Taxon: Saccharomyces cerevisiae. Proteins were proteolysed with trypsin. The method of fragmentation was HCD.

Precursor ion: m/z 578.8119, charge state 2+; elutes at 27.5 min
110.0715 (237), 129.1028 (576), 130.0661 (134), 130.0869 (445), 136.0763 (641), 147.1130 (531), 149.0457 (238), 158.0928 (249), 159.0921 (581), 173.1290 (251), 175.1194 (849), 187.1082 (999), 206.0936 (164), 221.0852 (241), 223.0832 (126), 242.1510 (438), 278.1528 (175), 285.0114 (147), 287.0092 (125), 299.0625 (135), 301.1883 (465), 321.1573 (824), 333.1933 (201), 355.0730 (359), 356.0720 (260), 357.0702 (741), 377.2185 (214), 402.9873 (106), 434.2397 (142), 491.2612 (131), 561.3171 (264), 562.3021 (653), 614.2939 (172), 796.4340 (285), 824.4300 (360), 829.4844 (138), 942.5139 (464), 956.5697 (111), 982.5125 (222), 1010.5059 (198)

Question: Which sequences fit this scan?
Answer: DVNERPLWK
Estimated confidence: 98%

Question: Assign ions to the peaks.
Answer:
  187.1082 a(2)
  159.0921 immonium W
  129.1028 y(1)-H2O
  147.1130 y(1)
  942.5139 y(7)
  130.0869 y(1)-NH3
  824.4300 b(7)
  796.4340 a(7)
  982.5125 a(8)
  333.1933 y(2)
  1010.5059 b(8)
  614.2939 b(5)

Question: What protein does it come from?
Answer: Glycerol kinase (GUT1, P32190), residues 628 to 636.